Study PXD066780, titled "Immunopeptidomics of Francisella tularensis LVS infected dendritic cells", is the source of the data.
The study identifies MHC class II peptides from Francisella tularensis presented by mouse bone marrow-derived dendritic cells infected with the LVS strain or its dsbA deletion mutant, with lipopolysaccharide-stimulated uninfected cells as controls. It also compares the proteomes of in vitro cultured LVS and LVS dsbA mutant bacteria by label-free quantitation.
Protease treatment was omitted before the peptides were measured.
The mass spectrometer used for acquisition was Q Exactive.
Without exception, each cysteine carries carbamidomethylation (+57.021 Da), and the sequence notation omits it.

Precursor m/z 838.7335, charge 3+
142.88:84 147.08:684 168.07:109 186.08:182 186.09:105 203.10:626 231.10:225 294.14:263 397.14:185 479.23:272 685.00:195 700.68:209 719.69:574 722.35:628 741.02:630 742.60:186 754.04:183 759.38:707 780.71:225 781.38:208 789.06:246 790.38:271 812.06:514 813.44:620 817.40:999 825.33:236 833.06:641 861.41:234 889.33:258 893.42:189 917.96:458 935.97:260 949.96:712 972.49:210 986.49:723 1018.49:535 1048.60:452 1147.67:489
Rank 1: (-17.03)-QEM(+15.99)EKEDRRYNPPIIHQGFQ [90%]
Modified residues: cyclisation to pyroglutamate on the N-terminus and oxidation on M3; Elemental formula: C109H164N32O35S; Calculated monoisotopic mass: 2513.1758 Da; Precursor mass error: +1.2 ppm; Backbone bonds with an ion: 6 of 19; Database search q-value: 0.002; From protein: C-C motif chemokine 6 (Ccl6, P27784); Position in protein: 25-44; Neutral mass: 2513.179 Da
Annotation: 147.08 [y1], 294.14 [y2], 479.23 [y4], 813.44 [y13^2], 889.33 [b7], 893.42 [b14^2], 949.96 [b15^2], 1018.49 [b16^2], 825.33 [b7-64], 817.40 [prec-64^3], 833.06 [prec-17^3]